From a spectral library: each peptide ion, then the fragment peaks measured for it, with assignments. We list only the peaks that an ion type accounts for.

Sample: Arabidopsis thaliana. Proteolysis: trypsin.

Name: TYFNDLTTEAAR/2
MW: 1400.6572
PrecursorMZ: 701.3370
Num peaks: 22
158.092 18 y1-NH3
175.119 83 y1
197.128 71 LT-H2O internal
215.138 46 LT internal
230.076 19 ND internal
234.123 20 FN-CO internal
237.122 854 a2
246.156 75 y2
262.118 80 FN internal
265.119 290 b2
283.145 21 YF-CO internal
311.137 20 YF internal
317.191 96 y3
377.146 117 FND internal
412.180 29 b3
446.233 40 y4
547.281 179 y5
648.328 541 y6
761.412 466 y7
876.440 365 y8
990.478 577 y9
1137.548 999 y10
Conf.: high, 99%

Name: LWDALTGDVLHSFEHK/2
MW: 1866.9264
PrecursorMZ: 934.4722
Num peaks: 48
147.112 44 y1
159.090 102 Imm-W
215.138 29 LT internal
266.161 51 y2-H2O
272.175 183 a2
284.171 138 y2
302.113 124 WD internal
373.148 154 WDA internal
401.200 30 DALT internal
415.196 475 b3
458.237 69 a4
486.232 296 b4
501.208 50 HSFE internal
560.281 67 y4
571.323 89 a5
599.316 82 b5
629.301 39 y5-H2O
635.312 62 y11++
647.312 205 y5
682.350 37 b6-H2O
700.365 55 b6
727.374 126 y13++
766.359 46 y6-H2O
775.877 66 y14-H2O++
784.373 335 y6
784.886 140 y14++
861.406 60 b15++
872.406 34 b8
877.928 59 y15++
878.428 81 y15++ 13C
897.456 200 y7
925.462 199 parent-H2O++
953.471 38 b9-H2O
971.480 54 b9
978.510 23 y8-H2O
996.521 203 y8
1111.548 120 y9
1150.563 52 y10-H2O
1168.569 657 y10
1221.627 68 b11
1251.610 121 y11-H2O
1269.618 999 y11
1308.646 52 b12
1364.689 53 y12-H2O
1382.701 337 y12
1550.755 93 y14-H2O
1568.763 488 y14
1584.768 146 b14
Conf.: high, 99%

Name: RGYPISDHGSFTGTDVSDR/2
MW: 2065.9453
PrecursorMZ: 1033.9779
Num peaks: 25
157.107 11 y1-H2O
158.092 20 y1-NH3
175.118 389 y1
187.107 19 VS internal
197.103 14 b2-NH3
349.196 18 a3
360.160 16 b3-NH3
377.186 23 b3
476.245 444 y4
587.330 14 b5
591.272 18 y5
749.344 18 y7
772.362 108 b7-NH3
789.385 929 b7
796.359 87 b15++
837.388 16 b16-NH3++
845.888 66 b16++
926.458 52 b8
1024.965 999 parent-H2O++
1141.504 34 y11
1260.560 33 y12-H2O
1278.562 878 y12
1393.605 21 y13
1591.709 423 b15
1892.841 498 b18
Conf.: high, 99%